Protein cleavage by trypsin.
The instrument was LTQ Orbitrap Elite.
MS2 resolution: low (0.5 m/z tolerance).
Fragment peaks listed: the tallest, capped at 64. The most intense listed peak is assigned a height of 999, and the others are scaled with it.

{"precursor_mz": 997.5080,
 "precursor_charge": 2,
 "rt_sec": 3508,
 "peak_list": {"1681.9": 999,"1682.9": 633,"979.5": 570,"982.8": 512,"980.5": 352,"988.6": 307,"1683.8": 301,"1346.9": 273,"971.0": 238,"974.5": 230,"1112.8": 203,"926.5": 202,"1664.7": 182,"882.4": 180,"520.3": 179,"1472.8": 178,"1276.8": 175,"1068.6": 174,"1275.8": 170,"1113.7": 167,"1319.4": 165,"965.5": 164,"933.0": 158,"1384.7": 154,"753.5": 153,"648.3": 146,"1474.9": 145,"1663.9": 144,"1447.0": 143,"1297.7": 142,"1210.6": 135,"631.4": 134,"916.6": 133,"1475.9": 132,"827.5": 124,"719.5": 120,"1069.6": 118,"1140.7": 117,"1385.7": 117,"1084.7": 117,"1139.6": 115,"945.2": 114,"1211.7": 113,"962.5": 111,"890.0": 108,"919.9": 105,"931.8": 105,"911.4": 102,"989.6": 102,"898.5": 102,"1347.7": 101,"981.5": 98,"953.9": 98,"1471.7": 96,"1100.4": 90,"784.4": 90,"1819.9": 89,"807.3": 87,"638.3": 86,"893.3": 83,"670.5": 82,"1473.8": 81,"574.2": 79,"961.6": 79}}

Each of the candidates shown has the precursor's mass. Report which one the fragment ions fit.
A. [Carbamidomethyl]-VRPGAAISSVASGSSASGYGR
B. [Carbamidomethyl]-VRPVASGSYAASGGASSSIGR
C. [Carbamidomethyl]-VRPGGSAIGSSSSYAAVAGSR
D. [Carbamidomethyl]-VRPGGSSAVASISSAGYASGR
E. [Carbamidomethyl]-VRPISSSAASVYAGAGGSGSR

The answer is [Carbamidomethyl]-VRPISSSAASVYAGAGGSGSR, option E. Matched b and y ions by option: 8 for A, 5 for B, 6 for C, 5 for D and 21 for E.

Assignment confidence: fairly high
Interpreted peaks: 520.3 (y6); 648.3 (y8); 719.5 (y9); 882.4 (y10); 1068.6 (y12); 1139.6 (y13); 1210.6 (y14); 1297.7 (y15); 1384.7 (y16); 1471.7 (y17); 1681.9 (y19); 784.4 (b7); 926.5 (b9); 1112.8 (b11); 1275.8 (b12); 1346.9 (b13); 1474.9 (b15); 1819.9 (b20); 574.2 (y7-NH3); 631.4 (y8-NH3); 1663.9 (y19-H2O); 827.5 (a8); 898.5 (a9); 1084.7 (a11); 988.6 (parent-H2O 2+); 1069.6 (y12 13C); 1113.7 (b11 13C); 1211.7 (y14 13C); 1347.7 (b13 13C); 1385.7 (y16 13C); 1475.9 (b15 13C); 1682.9 (y19 13C)